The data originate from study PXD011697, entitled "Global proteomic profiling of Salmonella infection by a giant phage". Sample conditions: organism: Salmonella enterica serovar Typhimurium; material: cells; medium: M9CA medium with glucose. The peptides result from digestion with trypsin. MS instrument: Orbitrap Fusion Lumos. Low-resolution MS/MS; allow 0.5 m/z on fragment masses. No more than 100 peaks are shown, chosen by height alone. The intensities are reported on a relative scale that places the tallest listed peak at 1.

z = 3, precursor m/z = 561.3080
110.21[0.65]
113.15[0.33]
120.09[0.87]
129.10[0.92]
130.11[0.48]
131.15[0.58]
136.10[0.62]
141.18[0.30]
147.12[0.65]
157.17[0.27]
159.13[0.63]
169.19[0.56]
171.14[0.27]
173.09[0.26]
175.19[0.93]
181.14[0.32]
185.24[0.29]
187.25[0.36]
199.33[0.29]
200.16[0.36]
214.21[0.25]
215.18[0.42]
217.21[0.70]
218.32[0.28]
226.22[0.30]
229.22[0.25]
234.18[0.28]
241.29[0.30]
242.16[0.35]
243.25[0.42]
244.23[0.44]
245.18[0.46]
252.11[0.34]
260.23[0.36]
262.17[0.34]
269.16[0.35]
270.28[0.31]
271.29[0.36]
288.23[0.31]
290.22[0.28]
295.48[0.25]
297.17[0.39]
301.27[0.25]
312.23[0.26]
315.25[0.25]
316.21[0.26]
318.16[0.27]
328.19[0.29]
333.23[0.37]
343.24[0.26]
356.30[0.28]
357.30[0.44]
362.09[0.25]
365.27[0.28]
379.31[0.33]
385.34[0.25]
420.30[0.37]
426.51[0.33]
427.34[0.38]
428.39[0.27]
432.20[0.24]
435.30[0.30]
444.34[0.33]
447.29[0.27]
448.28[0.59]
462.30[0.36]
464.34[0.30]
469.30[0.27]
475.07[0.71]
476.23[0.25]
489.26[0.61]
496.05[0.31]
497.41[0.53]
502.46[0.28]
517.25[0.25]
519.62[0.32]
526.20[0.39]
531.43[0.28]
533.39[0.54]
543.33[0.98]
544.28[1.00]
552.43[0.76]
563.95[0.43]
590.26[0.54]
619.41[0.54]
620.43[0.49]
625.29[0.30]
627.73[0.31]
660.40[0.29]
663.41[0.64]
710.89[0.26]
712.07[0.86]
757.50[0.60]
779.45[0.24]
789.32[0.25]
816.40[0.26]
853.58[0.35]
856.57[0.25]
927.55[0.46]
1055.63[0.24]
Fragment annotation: y1 = 175.19; F immonium = 120.09; y12 2+ = 712.07; H immonium = 110.21; y11 2+ = 663.41; b2 = 159.13; y5 = 757.50; a2 = 131.15; y7 = 927.55; b4 = 357.30; y9 2+ = 563.95; b3 = 260.23; y2 = 288.23; y3 = 435.30; y7 2+ = 464.34; y1-H2O = 157.17; y6 = 856.57; y8 = 1055.63
Possible peptides:
- SATPAQAQAVHK[+57.0215]FIR: 90%
Modifications: carbamidomethylation on K12
Theoretical neutral mass: 1680.9060 Da
Share of listed intensity explained: 23%
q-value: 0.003
Neutral mass: 1680.902 Da
Residues the ladder does not order: S1-A2, A5-Q6, H11-K12